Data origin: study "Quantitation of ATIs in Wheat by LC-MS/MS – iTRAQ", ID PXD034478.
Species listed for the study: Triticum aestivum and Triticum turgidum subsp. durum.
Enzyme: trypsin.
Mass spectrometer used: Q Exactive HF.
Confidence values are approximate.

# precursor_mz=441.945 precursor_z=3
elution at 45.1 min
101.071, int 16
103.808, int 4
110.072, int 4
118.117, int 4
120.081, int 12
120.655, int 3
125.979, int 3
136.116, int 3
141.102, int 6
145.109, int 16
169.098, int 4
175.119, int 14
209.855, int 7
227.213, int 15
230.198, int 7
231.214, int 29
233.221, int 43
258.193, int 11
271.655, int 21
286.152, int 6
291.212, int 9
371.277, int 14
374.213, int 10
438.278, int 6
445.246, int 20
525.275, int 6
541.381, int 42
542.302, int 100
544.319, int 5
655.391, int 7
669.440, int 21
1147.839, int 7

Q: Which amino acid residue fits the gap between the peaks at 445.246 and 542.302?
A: The gap amounts to 97.056; the matching residue is proline (P) at residue mass 97.053.

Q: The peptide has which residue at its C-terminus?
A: R (arginine).

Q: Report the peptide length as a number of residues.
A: 11 amino acid residues.

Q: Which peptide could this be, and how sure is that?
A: [iTRAQ4plex]-ILAVQLPAAQR [0.99]

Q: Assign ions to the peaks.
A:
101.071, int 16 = imm Q
103.808, int 4 = ?
110.072, int 4 = ?
118.117, int 4 = ?
120.081, int 12 = ?
120.655, int 3 = ?
125.979, int 3 = ?
136.116, int 3 = ?
141.102, int 6 = int PA-CO
145.109, int 16 = cleaved tag
169.098, int 4 = int PA
175.119, int 14 = y1
209.855, int 7 = ?
227.213, int 15 = ?
230.198, int 7 = a1
231.214, int 29 = ?
233.221, int 43 = ?
258.193, int 11 = b1
271.655, int 21 = y5++
286.152, int 6 = y2-NH3
291.212, int 9 = ?
371.277, int 14 = b2
374.213, int 10 = y3
438.278, int 6 = ?
445.246, int 20 = y4
525.275, int 6 = y5-NH3
541.381, int 42 = b4
542.302, int 100 = y5
544.319, int 5 = ?
655.391, int 7 = y6
669.440, int 21 = b5
1147.839, int 7 = ?